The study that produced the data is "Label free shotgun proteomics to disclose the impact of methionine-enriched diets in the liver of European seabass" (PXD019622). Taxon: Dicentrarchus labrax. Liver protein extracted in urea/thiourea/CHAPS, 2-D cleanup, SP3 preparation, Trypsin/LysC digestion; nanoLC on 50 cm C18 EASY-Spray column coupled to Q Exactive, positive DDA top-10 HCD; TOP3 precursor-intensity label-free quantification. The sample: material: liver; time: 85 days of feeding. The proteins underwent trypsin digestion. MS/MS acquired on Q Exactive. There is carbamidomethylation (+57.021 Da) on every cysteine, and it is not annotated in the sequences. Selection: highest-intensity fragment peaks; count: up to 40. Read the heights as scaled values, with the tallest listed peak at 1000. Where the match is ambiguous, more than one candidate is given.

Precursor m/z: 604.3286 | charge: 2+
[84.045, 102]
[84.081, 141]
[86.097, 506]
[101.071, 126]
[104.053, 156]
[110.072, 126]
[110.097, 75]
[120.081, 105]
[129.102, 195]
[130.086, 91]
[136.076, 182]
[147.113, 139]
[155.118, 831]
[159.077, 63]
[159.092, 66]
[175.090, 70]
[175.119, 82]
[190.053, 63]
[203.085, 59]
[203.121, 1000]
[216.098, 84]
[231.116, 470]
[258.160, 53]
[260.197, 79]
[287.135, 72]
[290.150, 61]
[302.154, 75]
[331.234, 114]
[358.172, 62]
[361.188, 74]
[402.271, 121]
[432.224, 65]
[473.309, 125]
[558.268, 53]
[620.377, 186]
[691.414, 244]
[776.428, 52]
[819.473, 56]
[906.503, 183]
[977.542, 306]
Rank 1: VMASQAFAAALK
Conf.: confident, 99%
Close rivals: none in contention
PTMs: none | Chemical formula: C54H90N14O15S | Mass error: -0.4 ppm | Matched intensity: 75% | Order not shown by the fragments: V1-M2
Peaks accounted for:
mz,ion
147.113,y1
260.197,y2
331.234,y3
402.271,y4
473.309,y5
620.377,y6
691.414,y7
819.473,y8
906.503,y9
977.542,y10
231.116,b2
302.154,b3
129.102,y1-H2O
130.086,y1-NH3
203.121,a2
159.077,AS internal
175.090,MA-CO internal
203.085,MA internal
216.098,SQ internal
287.135,ASQ internal
290.150,AFA internal
358.172,ASQA internal
361.188,AFAA internal
84.045,Imm-Q-NH3
84.081,Imm-K-NH3
86.097,Imm-L/I
101.071,Imm-Q
104.053,Imm-M
120.081,Imm-F